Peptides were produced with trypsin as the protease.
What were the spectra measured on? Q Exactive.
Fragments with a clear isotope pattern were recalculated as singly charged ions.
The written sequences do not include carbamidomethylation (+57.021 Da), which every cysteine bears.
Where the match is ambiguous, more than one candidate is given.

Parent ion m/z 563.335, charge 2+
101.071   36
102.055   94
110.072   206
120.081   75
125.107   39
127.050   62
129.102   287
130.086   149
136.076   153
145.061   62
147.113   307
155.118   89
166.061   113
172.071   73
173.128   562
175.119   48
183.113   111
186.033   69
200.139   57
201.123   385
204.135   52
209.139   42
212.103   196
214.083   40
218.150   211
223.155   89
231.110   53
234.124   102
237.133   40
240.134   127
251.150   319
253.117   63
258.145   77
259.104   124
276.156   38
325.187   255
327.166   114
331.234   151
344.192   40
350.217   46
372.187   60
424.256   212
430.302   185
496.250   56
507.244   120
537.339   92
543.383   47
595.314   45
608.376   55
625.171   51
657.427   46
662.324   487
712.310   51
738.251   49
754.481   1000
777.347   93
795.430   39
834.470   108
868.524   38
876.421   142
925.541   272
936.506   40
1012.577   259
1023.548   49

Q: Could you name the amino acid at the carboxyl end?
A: Lysine, written K.

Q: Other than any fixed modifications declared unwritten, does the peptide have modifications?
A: No, nothing to report.

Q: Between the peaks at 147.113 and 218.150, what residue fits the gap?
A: Peak-to-peak difference 71.037; matches alanine (A), residue mass 71.037.

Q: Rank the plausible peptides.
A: {"LSGNPNIVIAK": "99%"}

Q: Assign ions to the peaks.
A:
127.050 → int SG-18
129.102 → y1-18
130.086 → y1-17
145.061 → int SG
147.113 → y1
172.071 → int GN
173.128 → a2
183.113 → b2-18
200.139 → y2-18
201.123 → b2
212.103 → int NP
218.150 → y2
240.134 → b3-18
258.145 → b3
259.104 → int SGN
325.187 → int PNI
331.234 → y3
344.192 → a4
372.187 → b4
424.256 → int PNIV
430.302 → y4
537.339 → int PNIVI
543.383 → y5
608.376 → int PNIVIA
657.427 → y6
754.481 → y7
795.430 → b8
868.524 → y8
925.541 → y9
1012.577 → y10

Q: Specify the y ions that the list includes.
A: y1, y2, y3, y4, y5, y6, y7, y8, y9 and y10.